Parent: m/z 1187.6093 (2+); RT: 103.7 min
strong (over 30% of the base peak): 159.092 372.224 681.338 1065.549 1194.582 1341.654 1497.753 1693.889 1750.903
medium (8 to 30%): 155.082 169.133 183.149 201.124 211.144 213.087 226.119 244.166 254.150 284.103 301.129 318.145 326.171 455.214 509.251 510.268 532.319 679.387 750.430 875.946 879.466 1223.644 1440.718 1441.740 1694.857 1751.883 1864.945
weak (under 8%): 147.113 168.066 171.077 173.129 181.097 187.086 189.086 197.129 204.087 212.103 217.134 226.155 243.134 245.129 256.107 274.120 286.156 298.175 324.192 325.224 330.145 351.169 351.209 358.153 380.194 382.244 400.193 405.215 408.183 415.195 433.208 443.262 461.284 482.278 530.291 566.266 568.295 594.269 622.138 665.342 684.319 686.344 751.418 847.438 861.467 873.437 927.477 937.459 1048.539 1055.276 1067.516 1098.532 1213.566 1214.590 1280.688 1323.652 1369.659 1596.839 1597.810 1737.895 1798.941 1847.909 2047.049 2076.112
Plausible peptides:
  [-17.0265]-QIVWNGPVGVFEWEAFARGTK (fairly high)
Elemental formula: C113H160N28O29 | Bonds covered: 16 of 20 | Measured neutral mass: 2373.204 Da | Residues whose order the peaks leave open: Q1-V3, R18-T20
Labelled peaks: y1 = 147.113 | y4 = 461.284 | y5 = 532.319 | y6 = 679.387 | y7 = 750.430 | y8 = 879.466 | y9 = 1065.549 | y10 = 1194.582 | y11 = 1341.654 | y12 = 1440.718 | y13 = 1497.753 | y14 = 1596.839 | y15 = 1693.889 | y15^2+ = 847.438 | y16 = 1750.903 | y16^2+ = 875.946 | y17 = 1864.945 | b3 = 324.192 | b4 = 510.268 | b6 = 681.338 | y8-18 = 861.467 | y9-17 = 1048.539 | y11-18 = 1323.652 | y17-17 = 1847.909 | a2 = 197.129 | a4 = 482.278 | internal-GP = 155.082 | internal-GPV = 254.150 | internal-VW = 286.156 | internal-WN = 301.129 | internal-WNG = 358.153 | internal-GVFE = 433.208 | Imm-W = 159.092

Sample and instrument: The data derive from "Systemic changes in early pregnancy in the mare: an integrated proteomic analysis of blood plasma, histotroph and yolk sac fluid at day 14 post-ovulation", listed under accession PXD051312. The sample material stems from Equus caballus. The protein sample was treated with trypsin for digestion. Tandem mass spectra were obtained by HCD.